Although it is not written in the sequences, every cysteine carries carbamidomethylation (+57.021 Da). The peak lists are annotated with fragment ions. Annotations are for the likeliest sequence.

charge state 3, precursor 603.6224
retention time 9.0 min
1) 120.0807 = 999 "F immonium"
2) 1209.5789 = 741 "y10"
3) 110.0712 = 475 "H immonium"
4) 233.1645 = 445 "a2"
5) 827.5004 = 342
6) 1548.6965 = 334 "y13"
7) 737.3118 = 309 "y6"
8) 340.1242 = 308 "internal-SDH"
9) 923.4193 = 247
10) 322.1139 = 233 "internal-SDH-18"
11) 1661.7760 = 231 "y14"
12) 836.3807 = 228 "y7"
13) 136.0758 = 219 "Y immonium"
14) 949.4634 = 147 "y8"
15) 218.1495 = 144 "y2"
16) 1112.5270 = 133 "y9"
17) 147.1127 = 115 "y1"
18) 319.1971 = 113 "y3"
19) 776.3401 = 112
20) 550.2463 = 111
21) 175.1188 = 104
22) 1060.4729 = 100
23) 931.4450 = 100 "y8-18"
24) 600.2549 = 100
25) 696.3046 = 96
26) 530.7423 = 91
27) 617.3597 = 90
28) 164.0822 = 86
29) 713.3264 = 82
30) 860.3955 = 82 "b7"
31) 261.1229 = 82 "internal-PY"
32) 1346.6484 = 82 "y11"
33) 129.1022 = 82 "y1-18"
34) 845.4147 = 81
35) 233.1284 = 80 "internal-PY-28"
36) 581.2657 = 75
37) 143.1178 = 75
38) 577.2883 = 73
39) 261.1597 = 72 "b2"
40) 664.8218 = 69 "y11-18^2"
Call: FLSDHPYLVCEETAK (0.99)
Modifications: only the fixed ones | Chemical formula: C81H121N19O26S | Error: +0.2 ppm | Share of listed intensity explained: 76% | Bonds covered: 11 of 14 | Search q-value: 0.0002 | Order not fixed by the main ion series: S3-D4, C10-E12

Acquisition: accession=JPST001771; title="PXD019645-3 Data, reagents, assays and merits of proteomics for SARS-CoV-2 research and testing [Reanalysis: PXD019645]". Recorded for this sample: material: cells. Digested with trypsin. Run on Orbitrap Fusion Lumos.